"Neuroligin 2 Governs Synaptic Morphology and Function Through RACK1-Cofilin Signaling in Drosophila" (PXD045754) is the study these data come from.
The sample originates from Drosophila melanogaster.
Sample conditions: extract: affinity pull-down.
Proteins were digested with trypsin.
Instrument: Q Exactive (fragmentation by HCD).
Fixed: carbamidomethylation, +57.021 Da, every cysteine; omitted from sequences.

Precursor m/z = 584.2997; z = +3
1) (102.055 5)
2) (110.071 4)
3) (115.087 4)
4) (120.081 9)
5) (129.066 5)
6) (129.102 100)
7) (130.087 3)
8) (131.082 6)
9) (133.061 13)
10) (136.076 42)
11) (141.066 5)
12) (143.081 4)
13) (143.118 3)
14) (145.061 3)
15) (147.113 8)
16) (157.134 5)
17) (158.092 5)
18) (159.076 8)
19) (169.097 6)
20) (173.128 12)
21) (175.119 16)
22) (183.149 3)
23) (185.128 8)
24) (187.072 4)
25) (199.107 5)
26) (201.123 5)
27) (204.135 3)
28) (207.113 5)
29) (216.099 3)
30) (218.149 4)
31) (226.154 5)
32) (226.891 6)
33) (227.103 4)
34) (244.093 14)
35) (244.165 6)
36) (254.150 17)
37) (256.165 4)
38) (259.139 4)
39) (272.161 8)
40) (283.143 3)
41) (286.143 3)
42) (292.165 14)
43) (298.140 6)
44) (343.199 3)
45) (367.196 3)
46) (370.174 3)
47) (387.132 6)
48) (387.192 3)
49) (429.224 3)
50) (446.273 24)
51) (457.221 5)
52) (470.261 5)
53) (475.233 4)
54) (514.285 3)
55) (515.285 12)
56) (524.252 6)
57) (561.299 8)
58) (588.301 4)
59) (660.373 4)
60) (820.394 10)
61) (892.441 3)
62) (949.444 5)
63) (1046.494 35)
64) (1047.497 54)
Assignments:
mz,ion
175.119,y1
446.273,y4
561.299,y5
660.373,y6
820.394,y7
949.444,y8
1046.494,y9
159.076,b2
272.161,b3
343.199,b4
158.092,y1-NH3
259.139,y2-NH3
141.066,b2-H2O
254.150,b3-H2O
131.082,a2
244.165,a3
256.165,int. LAA
387.132,int. PEC
102.055,imm. E
136.076,imm. Y
Top candidate: ASLAAYKPECVDAVTR
Assignment confidence: confident, 99%
Modifications: only the fixed ones; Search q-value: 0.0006; Measured neutral mass: 1749.877 Da; Order not shown by the fragments: A1-S2, A5-K7, A13-T15